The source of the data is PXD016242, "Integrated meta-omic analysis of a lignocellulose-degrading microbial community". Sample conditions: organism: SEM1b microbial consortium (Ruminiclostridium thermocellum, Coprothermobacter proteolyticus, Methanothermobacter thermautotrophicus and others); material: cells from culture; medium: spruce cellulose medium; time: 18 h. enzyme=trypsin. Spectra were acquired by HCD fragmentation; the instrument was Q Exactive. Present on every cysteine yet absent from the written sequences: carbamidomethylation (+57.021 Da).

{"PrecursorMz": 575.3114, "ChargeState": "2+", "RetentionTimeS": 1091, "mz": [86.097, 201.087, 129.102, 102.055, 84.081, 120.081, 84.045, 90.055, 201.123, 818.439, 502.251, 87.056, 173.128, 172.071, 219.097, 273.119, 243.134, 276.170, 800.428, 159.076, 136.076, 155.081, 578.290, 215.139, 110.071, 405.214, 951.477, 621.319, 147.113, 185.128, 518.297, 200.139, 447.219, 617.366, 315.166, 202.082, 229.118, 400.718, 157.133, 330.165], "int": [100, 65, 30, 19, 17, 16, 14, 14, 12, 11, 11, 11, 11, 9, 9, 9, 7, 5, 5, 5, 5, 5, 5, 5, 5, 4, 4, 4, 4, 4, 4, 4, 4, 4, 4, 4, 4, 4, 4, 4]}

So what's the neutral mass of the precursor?
It is 1148.608 Da, since (m/z − 1.00728) × 2 gives that value.

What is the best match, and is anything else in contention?
FKEIVNSIEA
How sure: 99%
Next best: none found

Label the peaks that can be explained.
90.055  y1
219.097  y2
276.170  b2
405.214  b3
518.297  b4
617.366  b5
818.439  b7
201.087  y2-H2O
800.428  b7-H2O
400.718  b7-H2O(2+)
173.128  internal SI-CO
201.123  internal SI
202.082  internal NS
215.139  internal EI-CO
243.134  internal EI
315.166  internal NSI
330.165  internal SIE
84.045  immonium E-H2O
84.081  immonium K-NH3
86.097  immonium L/I
87.056  immonium N
102.055  immonium E
120.081  immonium F

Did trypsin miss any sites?
n = 1; after K2.